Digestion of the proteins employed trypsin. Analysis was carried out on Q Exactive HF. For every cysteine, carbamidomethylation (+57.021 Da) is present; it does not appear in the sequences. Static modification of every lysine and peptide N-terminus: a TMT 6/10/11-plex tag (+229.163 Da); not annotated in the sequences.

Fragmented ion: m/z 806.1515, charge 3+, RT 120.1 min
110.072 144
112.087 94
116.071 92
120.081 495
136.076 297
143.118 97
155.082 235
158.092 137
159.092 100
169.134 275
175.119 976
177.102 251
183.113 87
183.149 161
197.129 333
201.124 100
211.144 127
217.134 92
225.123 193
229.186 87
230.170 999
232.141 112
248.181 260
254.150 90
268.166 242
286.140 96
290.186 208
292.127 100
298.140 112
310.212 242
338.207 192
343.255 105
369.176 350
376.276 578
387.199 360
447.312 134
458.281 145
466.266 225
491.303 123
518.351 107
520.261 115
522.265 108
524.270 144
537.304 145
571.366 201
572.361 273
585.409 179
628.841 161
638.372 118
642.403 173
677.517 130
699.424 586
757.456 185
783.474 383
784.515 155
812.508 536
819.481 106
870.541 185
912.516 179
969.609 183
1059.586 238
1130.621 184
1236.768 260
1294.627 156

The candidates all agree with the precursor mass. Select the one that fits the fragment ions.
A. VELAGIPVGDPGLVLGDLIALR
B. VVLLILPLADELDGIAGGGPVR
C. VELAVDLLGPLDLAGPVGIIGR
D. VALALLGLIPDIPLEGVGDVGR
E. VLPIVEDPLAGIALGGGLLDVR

It is A, VELAGIPVGDPGLVLGDLIALR.

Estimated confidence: very high
Annotated peaks: y_1 +R (175.119); y_5 (585.409); y_7 +GD (757.456); y_8 +L (870.541); y_9 +V (969.609); y_12 +PGL (1236.768); b_2 +VE (458.281); b_3 +L (571.366); b_4 +A (642.403); b_5 +G (699.424); b_6 +I (812.508); y_1-NH3 (158.092); a_6 (784.515); int PVG (254.150); int GIP (268.166); int LGD (286.140); int IPV (310.212); int PVGD (369.176); immonium R-NH3 (112.087); intact tag (230.170)